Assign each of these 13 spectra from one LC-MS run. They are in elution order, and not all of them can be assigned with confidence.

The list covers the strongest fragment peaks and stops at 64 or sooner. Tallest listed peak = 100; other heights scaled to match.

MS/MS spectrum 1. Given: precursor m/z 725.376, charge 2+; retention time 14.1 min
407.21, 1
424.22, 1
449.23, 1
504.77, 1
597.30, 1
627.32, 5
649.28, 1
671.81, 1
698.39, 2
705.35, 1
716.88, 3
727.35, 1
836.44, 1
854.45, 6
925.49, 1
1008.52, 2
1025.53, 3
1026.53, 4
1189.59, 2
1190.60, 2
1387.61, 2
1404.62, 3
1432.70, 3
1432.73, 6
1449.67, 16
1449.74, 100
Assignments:
424.22,y3 +YNK
627.32,b5
854.45,b7 +VQ
925.49,b8 +A
1026.53,b9 +T
1189.59,b10 +Y
836.44,b7-H2O
1008.52,b9-H2O
504.77,b9-H2O^2
1449.74,p
1190.60,b10+i
First choice: RQLDNVQATYNK
Estimated probability: 90%
Calculated mass: 1448.7372 Da

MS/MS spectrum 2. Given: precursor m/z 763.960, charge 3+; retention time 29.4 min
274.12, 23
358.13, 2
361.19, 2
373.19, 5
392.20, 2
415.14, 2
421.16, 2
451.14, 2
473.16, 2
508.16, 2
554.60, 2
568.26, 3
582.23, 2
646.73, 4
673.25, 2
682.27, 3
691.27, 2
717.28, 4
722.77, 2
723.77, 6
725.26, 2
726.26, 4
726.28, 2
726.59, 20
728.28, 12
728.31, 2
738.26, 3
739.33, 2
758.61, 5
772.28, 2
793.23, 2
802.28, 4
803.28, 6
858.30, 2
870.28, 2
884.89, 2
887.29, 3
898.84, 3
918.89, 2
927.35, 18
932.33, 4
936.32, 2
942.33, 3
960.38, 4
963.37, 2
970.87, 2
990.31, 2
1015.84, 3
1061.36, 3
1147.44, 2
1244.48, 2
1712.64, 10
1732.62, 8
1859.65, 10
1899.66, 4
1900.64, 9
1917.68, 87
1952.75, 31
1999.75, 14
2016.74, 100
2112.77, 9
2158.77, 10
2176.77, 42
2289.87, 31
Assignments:
568.26,y4
728.28,y5 +C(+57.02)
802.28,y12^2
1917.68,y15 +GEQ
2016.74,y16 +V
2176.77,y17 +C(+57.02)
726.26,y17^3
274.12,b2 +LC(+57.02)
373.19,b3 +V
717.28,b12^2
1899.66,y15-H2O
1900.64,y15-NH3
1952.75,y16-CH4SO
1999.75,y16-NH3
2112.77,y17-CH4SO
2158.77,y17-H2O
673.25,b11-NH3^2
2289.87,p
First choice: LC(+57.02)VGEQC(+57.02)HC(+57.02)M(+15.99)AAEC(+57.02)C(+57.02)NFK
Estimated probability: 90%
Calculated mass: 2288.8564 Da

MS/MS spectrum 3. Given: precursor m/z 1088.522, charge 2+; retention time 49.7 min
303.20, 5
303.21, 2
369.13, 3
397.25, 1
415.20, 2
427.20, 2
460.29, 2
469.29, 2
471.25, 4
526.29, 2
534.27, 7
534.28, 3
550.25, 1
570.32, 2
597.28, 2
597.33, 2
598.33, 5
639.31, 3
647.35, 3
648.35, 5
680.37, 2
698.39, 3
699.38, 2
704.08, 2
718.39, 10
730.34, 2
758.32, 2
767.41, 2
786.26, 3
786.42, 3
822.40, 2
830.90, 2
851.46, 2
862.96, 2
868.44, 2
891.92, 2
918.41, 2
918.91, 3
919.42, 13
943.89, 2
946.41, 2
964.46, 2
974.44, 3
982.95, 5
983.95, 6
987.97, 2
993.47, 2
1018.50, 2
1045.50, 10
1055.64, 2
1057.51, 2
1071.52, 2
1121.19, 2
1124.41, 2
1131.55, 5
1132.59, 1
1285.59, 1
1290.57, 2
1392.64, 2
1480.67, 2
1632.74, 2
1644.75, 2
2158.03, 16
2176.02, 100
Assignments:
303.21,y3 +VGK
534.27,y5 +C(+57.02)A
647.35,y6 +I
718.39,y7 +A
1290.57,y12
918.41,y18^2
526.29,b5
597.33,b6 +A
698.39,b7 +T
1632.74,y16-H2O
680.37,b7-H2O
767.41,b8-H2O
868.44,b9-H2O
2176.02,p
918.91,y18^2+i
First choice: VLQQGATSTC(+57.02)PEDAAIC(+57.02)AVGK
Estimated probability: 90%
Calculated mass: 2175.0300 Da

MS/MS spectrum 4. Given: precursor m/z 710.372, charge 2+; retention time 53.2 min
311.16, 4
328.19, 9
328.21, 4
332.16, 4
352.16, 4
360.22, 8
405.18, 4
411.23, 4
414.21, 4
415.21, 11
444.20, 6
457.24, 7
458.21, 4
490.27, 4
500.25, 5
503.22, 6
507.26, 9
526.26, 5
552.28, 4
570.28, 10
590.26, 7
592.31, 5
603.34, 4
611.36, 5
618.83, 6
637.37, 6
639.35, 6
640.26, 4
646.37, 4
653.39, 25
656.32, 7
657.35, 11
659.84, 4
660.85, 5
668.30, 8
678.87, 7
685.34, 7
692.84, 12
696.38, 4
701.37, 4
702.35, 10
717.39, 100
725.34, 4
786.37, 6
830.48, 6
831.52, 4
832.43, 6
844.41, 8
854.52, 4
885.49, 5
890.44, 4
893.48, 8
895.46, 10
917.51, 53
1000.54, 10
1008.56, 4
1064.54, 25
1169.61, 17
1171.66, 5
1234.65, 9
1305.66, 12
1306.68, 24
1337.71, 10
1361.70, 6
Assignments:
360.22,y3 +VNK
507.26,y4 +M(+15.99)
717.39,y6 +PL
830.48,y7 +L
917.51,y8 +S
1064.54,y9 +M(+15.99)
1234.65,y11 +GL
590.26,b6
653.39,y6-CH4SO
1000.54,y9-CH4SO
526.26,b6-CH4SO
895.46,b9-H2O
405.18,int GLM(+15.99)S
First choice: GQGLM(+15.99)SLPLM(+15.99)VNK
Estimated probability: 99%
Calculated mass: 1418.7262 Da
Probably co-isolated: IHYLFSEVNAVK (2+, m/z 710.39): b3 414.21, b7 890.44, y10 1169.61, y11 1306.68

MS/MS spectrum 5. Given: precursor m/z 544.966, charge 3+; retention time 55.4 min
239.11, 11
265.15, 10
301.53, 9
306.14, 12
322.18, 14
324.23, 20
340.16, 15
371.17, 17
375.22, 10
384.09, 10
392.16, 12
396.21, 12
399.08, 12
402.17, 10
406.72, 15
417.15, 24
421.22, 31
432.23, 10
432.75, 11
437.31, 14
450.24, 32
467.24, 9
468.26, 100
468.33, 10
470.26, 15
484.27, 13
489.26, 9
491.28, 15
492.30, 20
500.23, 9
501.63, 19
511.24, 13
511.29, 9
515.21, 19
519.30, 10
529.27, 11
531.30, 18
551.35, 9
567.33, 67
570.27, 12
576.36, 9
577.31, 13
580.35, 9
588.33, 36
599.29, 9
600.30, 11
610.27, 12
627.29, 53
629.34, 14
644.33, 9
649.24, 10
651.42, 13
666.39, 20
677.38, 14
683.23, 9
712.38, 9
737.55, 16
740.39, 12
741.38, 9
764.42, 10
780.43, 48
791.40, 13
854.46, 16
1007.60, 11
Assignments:
468.26,y4
567.33,y5 +V
666.39,y6 +V
780.43,y7 +N
417.15,b4
627.29,b6 +PL
450.24,y4-H2O
239.11,b3-H2O
610.27,b6-NH3
599.29,a6
421.22,int VPSH
437.31,int PLLL
551.35,int PLLLN
First choice: AGQC(+57.02)PLLLNVVPSHK
Estimated probability: 99%
Calculated mass: 1631.8817 Da

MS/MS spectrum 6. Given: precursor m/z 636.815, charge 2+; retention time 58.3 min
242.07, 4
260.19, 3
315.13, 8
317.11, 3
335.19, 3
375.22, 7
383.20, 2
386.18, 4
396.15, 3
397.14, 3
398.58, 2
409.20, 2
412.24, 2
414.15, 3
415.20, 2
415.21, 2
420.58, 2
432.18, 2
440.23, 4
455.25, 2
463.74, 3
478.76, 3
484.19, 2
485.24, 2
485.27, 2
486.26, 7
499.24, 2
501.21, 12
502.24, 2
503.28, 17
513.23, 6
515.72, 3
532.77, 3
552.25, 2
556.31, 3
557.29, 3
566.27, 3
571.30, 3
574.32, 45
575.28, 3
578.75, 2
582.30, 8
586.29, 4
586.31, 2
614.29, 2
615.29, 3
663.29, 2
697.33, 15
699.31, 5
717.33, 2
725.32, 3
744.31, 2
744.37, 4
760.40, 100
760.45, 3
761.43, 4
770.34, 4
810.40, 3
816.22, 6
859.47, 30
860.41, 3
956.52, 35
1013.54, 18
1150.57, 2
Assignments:
260.19,y2 +LK
375.22,y3 +D
503.28,y4 +Q
574.32,y5 +A
760.40,y6 +W
859.47,y7 +V
956.52,y8 +P
478.76,y8^2
1013.54,y9 +G
317.11,b4
513.23,b6 +PV
699.31,b7 +W
770.34,b8 +A
485.27,y4-H2O
486.26,y4-NH3
556.31,y5-H2O
557.29,y5-NH3
242.07,b3-H2O
396.15,b5-H2O
485.24,a6
315.13,int AQD
383.20,int PVW
386.18,int WAQ
440.23,int GPVW
501.21,int WAQD
582.30,int PVWAQ
697.33,int PVWAQD
First choice: DGSGPVWAQDLK
Estimated probability: 99%
Calculated mass: 1271.6146 Da

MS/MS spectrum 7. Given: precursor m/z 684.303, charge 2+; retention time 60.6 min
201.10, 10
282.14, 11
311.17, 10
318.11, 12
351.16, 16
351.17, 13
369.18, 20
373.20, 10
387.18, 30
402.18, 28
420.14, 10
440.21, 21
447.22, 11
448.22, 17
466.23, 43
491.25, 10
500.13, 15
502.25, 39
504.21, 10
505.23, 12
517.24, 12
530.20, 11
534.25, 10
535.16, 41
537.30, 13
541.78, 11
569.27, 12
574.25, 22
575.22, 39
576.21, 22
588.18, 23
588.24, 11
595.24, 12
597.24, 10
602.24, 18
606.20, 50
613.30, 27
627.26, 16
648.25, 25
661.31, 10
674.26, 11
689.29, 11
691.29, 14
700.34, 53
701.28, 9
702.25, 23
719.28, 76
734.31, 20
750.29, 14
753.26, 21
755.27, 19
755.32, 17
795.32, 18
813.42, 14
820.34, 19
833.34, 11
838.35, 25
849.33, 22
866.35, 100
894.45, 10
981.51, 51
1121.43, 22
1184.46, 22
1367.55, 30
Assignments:
502.25,y5
402.18,b3 +IC(+57.02)Q
648.25,b5 +MD
719.28,b6 +A
866.35,b7 +F
387.18,y4-H2O
701.28,b6-H2O
849.33,b7-NH3
691.29,a6
838.35,a7
318.11,int MDA
420.14,int C(+57.02)QM
447.22,int FPTT
535.16,int C(+57.02)QMD
First choice: IC(+57.02)QMDAFPTTSP
Estimated probability: 90%
Calculated mass: 1366.5897 Da

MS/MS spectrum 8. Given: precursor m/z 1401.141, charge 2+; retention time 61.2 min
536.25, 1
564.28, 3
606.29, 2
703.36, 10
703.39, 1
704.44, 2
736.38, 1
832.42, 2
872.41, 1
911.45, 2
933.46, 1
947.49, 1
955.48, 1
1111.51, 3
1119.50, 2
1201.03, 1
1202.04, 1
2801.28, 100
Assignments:
606.29,y5
703.36,y6 +P
1119.50,y22^2
1201.03,y23^2 +Y
564.28,b5
1111.51,b11
2801.28,p
First choice: AMVVYAQFGGSPC(+57.02)SGGATQTQPC(+57.02)VTAR
Estimated probability: 60%
Could also be: other, probability 40%

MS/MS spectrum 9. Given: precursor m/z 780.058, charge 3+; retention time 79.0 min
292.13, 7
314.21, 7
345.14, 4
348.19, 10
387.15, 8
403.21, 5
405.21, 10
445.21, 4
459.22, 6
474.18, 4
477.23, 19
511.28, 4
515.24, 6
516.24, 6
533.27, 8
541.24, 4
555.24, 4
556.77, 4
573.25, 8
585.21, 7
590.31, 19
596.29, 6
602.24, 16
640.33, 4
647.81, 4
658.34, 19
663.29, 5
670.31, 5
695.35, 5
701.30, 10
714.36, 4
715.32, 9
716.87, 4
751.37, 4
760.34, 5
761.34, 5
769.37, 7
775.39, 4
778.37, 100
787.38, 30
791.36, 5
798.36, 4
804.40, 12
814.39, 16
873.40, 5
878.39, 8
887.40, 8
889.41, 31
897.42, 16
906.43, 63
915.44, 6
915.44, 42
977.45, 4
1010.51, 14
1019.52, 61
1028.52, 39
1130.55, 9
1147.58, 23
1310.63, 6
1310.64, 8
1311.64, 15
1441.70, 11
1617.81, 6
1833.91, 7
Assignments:
348.19,y3 +SNK
477.23,y4 +E
590.31,y5 +L
778.37,y7 +GM
906.43,y8 +Q
1019.52,y9 +L
1147.58,y10 +Q
1310.64,y11 +Y
314.21,b3 +TIV
658.34,b6 +SQE
787.38,b7 +E
915.44,b8 +Q
1028.52,b9 +I
1617.81,b14
459.22,y4-H2O
761.34,y7-NH3
889.41,y8-NH3
445.21,y8-NH3^2
1130.55,y10-NH3
511.28,b5-H2O
640.33,b6-H2O
769.37,b7-H2O
897.42,b8-H2O
1010.51,b9-H2O
292.13,int YQ
345.14,int SQE
387.15,int QEE
405.21,int QIY
474.18,int SQEE
533.27,int QIYQ
First choice: TIVSQEEQIYQLQGMLESNK
Estimated probability: 99%
Calculated mass: 2337.1522 Da

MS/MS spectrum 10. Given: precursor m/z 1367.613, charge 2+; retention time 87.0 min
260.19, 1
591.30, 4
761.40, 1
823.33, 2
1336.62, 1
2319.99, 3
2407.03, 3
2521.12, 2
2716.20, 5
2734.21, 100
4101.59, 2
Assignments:
260.19,y2 +LK
591.30,y5 +SED
761.40,y7 +GI
2319.99,y22
2407.03,y23 +S
823.33,b8
2734.21,p
First choice: DVLSGM(+15.99)GM(+15.99)PDIFSNGADFSGISEDLK
Estimated probability: 60%
Could also be: other, probability 40%

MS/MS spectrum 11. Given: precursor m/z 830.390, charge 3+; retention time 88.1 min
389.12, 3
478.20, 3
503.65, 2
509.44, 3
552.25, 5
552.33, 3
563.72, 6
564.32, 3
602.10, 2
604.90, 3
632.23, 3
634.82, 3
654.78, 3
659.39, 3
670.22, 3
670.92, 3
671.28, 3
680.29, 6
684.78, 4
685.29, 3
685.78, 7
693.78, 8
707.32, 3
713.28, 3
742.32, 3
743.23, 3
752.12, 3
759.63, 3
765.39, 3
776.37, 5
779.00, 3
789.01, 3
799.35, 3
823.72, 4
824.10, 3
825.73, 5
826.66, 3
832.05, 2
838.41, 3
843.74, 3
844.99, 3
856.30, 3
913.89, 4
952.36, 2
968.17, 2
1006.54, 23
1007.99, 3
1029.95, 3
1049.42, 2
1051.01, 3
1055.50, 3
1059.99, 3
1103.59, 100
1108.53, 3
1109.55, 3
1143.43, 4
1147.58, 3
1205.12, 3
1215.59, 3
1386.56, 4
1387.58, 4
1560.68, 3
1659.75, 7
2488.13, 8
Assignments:
1006.54,y9
1103.59,y10 +P
1051.01,y19^2
1108.53,y20^2 +D
1386.56,b13
742.32,b14^2 +P
1029.95,b19^2
684.78,b13-H2O^2
First choice: GSEDSDGM(+15.99)HPIPFPPMLSFINGK
Estimated probability: 60%
Could also be: other, probability 40%

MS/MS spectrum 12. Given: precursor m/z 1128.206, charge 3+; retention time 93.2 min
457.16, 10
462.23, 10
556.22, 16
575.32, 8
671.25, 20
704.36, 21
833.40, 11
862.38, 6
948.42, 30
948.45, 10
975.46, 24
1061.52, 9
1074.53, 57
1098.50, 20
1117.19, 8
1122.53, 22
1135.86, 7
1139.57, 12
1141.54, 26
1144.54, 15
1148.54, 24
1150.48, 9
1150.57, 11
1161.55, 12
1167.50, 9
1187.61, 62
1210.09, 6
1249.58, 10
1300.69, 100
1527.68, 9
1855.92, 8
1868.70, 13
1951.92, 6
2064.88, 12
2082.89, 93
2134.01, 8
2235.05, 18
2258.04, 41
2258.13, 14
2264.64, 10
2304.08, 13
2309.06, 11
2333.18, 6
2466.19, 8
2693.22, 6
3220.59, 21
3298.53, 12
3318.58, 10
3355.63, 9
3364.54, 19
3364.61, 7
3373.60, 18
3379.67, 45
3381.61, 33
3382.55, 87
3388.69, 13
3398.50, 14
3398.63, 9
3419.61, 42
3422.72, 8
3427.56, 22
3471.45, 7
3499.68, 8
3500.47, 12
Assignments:
462.23,y4
575.32,y5 +I
704.36,y6 +E
833.40,y7 +E
948.42,y8 +D
1061.52,y9 +I
1148.54,y10 +S
1249.58,y11 +T
1527.68,y13 +DY
2082.89,y18
1098.50,y19^2 +L
2309.06,y20 +L
862.38,b9
975.46,b10 +L
1074.53,b11 +V
1187.61,b12 +L
1300.69,b13 +L
1855.92,b18
2134.01,b20 +DY
2235.05,b21 +T
2064.88,y18-H2O
2304.08,b22-H2O
1122.53,p-NH3^3
457.16,int PDED
556.22,int PDEDV
671.25,int PDEDVD
First choice: LPM(+15.99)TGGAAM(+15.99)LVLLPDEDVDYTSIDEEITGER
Estimated probability: 90%
Calculated mass: 3381.5844 Da

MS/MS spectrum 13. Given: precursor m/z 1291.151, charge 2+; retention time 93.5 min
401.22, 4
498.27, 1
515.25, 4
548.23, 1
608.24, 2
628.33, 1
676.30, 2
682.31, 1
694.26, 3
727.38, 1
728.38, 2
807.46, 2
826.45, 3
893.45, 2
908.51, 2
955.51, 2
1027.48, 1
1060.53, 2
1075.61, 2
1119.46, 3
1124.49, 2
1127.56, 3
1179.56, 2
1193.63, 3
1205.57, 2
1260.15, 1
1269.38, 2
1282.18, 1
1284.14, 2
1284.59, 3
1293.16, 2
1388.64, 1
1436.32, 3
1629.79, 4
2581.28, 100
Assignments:
401.22,y3 +PER
515.25,y4 +N
1119.46,y8
1388.64,y11 +AVV
727.38,b7
826.45,b8 +V
1193.63,b12
First choice: QISPMGLVQPAAAVVYDYYNPER
Estimated probability: 90%
Calculated mass: 2580.2683 Da

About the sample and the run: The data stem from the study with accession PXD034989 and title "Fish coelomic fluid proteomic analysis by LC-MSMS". The proteins had been digested by trypsin. Source instrument: timsTOF Pro.